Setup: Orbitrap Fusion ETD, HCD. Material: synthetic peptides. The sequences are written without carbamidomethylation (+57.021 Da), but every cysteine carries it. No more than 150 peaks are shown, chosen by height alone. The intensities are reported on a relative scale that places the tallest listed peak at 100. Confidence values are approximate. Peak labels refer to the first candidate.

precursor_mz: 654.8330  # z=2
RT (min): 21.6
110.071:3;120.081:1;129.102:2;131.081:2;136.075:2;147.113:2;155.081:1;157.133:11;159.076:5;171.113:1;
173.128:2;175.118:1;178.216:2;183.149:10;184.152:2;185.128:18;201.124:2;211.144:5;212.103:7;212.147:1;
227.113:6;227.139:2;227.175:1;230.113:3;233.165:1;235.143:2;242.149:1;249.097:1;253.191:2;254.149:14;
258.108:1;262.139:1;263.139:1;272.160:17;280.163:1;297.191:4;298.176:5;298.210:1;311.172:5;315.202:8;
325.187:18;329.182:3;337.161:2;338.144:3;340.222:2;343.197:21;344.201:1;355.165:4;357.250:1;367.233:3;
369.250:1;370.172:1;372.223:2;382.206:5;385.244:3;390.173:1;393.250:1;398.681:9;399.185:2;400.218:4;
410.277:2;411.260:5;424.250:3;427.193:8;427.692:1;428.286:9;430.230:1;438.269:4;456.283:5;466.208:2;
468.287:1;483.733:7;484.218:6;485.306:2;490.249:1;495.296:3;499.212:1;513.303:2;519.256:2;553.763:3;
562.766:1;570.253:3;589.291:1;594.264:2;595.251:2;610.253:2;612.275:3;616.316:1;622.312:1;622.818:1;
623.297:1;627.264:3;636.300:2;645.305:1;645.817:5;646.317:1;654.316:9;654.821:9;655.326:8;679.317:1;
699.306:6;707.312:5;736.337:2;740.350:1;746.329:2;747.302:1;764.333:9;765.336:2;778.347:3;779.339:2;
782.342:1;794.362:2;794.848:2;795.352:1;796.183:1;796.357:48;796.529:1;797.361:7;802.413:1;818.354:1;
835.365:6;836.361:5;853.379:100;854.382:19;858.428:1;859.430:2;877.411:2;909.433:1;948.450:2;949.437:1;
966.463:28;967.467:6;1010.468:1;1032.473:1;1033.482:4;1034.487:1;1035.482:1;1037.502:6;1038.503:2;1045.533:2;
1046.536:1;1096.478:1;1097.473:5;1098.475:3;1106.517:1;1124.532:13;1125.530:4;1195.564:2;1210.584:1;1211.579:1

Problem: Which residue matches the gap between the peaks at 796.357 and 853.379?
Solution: It works out to 57.022, which fits glycine (G) (residue mass 57.021).

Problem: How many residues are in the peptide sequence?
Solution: Residue count: 13.

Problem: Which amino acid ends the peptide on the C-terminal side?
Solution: That is alanine (A).

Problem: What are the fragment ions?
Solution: [(227.113, "y2"), (484.218, "y4"), (612.275, "y5"), (699.306, "y6"), (796.357, "y7"), (398.681, "y7++"), (853.379, "y8"), (427.193, "y8++"), (966.463, "y9"), (483.733, "y9++"), (1037.502, "y10"), (519.256, "y10++"), (1124.532, "y11"), (562.766, "y11++"), (1195.564, "y12"), (185.128, "b2"), (272.160, "b3"), (343.197, "b4"), (456.283, "b5"), (513.303, "b6"), (337.161, "y3-H2O"), (338.144, "y3-NH3"), (466.208, "y4-H2O"), (594.264, "y5-H2O"), (595.251, "y5-NH3"), (778.347, "y7-H2O"), (779.339, "y7-NH3"), (390.173, "y7-NH3++"), (835.365, "y8-H2O"), (948.450, "y9-H2O"), (949.437, "y9-NH3"), (1106.517, "y11-H2O"), (553.763, "y11-H2O++"), (254.149, "b3-H2O"), (325.187, "b4-H2O"), (438.269, "b5-H2O"), (495.296, "b6-H2O"), (157.133, "a2"), (315.202, "a4"), (428.286, "a5"), (485.306, "a6"), (645.817, "prec-H2O++"), (654.821, "prec++"), (131.081, "int(AS-CO)"), (155.081, "int(GP)"), (159.076, "int(AS)"), (171.113, "int(LG)"), (212.103, "int(ASA-H2O)"), (230.113, "int(ASA)"), (242.149, "int(ALG)"), (258.108, "int(QE)"), (329.182, "int(SALG)"), (370.172, "int(GPSQ)"), (570.253, "int(PSQEQ)"), (707.312, "int(PSQEQH)"), (110.071, "H immonium"), (344.201, "b4 iso1"), (399.185, "y7++ iso1"), (427.692, "y8++ iso1"), (646.317, "prec-H2O++ iso1"), (655.326, "prec++ iso1"), (797.361, "y7 iso1"), (836.361, "y8-H2O iso1"), (854.382, "y8 iso1"), (967.467, "y9 iso1"), (1038.503, "y10 iso1"), (1125.530, "y11 iso1")]

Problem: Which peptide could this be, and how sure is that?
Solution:
* LASALGPSQEQHA 99%

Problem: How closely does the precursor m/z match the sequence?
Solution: Compared with the calculated m/z (654.8308), the error amounts to +3.4 ppm.

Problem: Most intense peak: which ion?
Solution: The signal at m/z 853.379 corresponds to y8, namely the last 8 residues (GPSQEQHA), charge 1+.

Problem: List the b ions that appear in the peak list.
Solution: b2, b3, b4, b5 and b6.

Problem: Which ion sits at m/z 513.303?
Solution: The annotation at m/z 513.303 is b6, which stands for the first 6 residues (LASALG), charge 1+.